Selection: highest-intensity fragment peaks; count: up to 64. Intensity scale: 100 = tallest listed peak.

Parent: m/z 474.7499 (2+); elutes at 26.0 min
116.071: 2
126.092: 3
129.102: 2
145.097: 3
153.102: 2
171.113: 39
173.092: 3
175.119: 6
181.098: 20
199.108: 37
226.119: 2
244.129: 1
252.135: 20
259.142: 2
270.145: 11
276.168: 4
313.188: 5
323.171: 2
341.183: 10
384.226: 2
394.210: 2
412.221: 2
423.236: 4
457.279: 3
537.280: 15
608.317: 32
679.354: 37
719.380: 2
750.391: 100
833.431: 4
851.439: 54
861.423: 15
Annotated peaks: 175.119 is y1 +R | 276.168 is y2 +T | 423.236 is y3 +F | 537.280 is y4 +N | 608.317 is y5 +A | 679.354 is y6 +A | 750.391 is y7 +A | 851.439 is y8 +T | 199.108 is b2 +PT | 270.145 is b3 +A | 341.183 is b4 +A | 412.221 is b5 +A | 259.142 is y2-17 | 833.431 is y8-18 | 181.098 is b2-18 | 252.135 is b3-18 | 323.171 is b4-18 | 394.210 is b5-18 | 171.113 is a2 | 313.188 is a4 | 384.226 is a5 | 145.097 is internal TA-28 | 173.092 is internal TA | 226.119 is internal TAA-18 | 244.129 is internal TAA
Top candidate: PTAAANFTR, probability 0.99
Mods: none; Elemental formula: C41H65N13O13; Calculated monoisotopic mass: 947.4825 Da; Share of listed intensity explained: 94%; Organism: Homo sapiens; Precursor neutral mass: 947.485 Da

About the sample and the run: The sample originates from Homo sapiens. Which fragmentation method? HCD.